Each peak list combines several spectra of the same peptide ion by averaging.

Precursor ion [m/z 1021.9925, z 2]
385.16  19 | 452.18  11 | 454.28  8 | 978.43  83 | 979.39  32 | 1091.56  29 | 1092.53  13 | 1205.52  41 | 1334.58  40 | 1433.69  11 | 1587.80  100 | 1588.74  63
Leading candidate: VDGLAPGVENLSTAGDDAWR
Certainty: strong
Not ruled out: n/a
Mods: none; Formula: C87H135N25O32; Calculated monoisotopic mass: 2041.9705 Da; Intensity explained: 96%; Backbone bonds with an ion: 7 of 19
Fragment ions: 385.16 -> b4, 978.43 -> y9, 979.39 -> y9 isotope, 1091.56 -> y10, 1092.53 -> y10 isotope, 1205.52 -> y11, 1334.58 -> y12, 1433.69 -> y13, 1587.80 -> y15, 1588.74 -> y15 isotope

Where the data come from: Organism(s): Zea mays. Fragmentation technique: HCD. Fragment masses are of low resolution, good to about 0.5 m/z.